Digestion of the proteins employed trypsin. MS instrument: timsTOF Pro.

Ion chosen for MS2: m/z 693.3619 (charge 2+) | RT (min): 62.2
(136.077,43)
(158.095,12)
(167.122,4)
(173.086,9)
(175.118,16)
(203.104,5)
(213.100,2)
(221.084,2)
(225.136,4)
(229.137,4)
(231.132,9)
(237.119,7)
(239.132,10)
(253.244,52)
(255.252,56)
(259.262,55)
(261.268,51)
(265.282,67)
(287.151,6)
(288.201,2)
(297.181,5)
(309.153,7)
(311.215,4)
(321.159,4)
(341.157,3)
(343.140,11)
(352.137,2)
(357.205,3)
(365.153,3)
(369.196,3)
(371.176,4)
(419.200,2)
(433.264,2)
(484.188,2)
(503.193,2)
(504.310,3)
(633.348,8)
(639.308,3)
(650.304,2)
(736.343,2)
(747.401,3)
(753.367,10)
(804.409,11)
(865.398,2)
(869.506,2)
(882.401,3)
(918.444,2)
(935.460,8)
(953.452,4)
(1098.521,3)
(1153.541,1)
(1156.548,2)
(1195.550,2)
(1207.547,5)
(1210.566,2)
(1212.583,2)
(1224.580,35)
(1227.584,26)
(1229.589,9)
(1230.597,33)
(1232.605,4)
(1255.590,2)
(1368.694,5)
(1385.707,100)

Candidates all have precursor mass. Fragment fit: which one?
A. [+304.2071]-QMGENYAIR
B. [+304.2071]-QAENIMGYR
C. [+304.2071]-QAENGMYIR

Answer: C
Matched ions (b and y): 4 for A, 7 for B and 11 for C.

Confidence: 99%
Peaks accounted for: 136.077 immonium Y, 158.095 y1-NH3, 175.118 y1, 288.201 y2, 433.264 b1, 504.310 b2, 633.348 b3, 736.343 y6-NH3, 747.401 b4, 753.367 y6, 804.409 b5, 865.398 y7-NH3, 882.401 y7, 918.444 b6-NH3, 935.460 b6, 953.452 y8, 1098.521 b7, 1385.707 parent